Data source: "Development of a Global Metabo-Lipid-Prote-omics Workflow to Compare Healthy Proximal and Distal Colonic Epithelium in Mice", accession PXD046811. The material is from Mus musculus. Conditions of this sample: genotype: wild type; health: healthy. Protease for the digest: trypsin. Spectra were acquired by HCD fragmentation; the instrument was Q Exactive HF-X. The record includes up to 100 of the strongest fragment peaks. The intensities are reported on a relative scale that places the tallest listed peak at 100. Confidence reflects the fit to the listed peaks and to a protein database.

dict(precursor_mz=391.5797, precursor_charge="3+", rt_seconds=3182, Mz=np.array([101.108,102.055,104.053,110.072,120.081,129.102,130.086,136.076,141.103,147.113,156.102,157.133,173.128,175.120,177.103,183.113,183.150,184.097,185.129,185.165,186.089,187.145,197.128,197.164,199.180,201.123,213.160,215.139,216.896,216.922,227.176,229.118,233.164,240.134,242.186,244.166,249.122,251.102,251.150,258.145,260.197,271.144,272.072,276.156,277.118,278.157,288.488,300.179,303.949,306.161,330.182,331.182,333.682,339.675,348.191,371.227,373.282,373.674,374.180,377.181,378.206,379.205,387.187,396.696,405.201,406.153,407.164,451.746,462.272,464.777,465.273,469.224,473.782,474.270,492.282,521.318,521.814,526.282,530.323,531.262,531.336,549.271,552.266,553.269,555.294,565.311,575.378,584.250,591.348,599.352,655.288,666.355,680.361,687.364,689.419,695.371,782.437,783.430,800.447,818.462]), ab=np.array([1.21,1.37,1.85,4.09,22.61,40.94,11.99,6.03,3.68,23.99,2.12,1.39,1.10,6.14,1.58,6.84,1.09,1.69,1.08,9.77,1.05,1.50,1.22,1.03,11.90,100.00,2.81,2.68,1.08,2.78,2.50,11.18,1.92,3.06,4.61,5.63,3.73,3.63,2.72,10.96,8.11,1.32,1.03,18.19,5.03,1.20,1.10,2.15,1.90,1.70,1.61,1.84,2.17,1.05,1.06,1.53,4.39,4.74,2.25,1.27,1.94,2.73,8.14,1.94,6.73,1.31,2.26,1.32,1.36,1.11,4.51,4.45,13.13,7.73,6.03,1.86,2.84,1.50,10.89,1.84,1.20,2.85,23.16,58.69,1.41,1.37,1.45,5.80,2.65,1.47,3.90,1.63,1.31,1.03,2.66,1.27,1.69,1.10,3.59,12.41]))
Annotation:
129.102,y1-H2O
147.113,y1
473.782,y8^2
818.462,y7
130.086,y1-NH3
199.180,a2
530.323,y9^2
260.197,y2
242.186,y2-H2O
465.273,y8-NH3^2
373.282,y3
800.447,b7
521.814,y9-NH3^2
689.419,y6
227.176,b2
521.318,y9-H2O^2
782.437,b7-H2O
371.227,LKE internal
187.145,y3^2
575.378,y5
102.055,imm E
101.108,imm K
464.777,y8-H2O^2
783.430,b7-NH3
Assignment: LLKENTTLLK [99%]
PTMs: none
Monoisotopic mass: 1171.7176 Da
Backbone bonds with an ion: 8 of 9
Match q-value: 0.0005
Measured neutral mass: 1171.717 Da
Order not fixed by the main ion series: none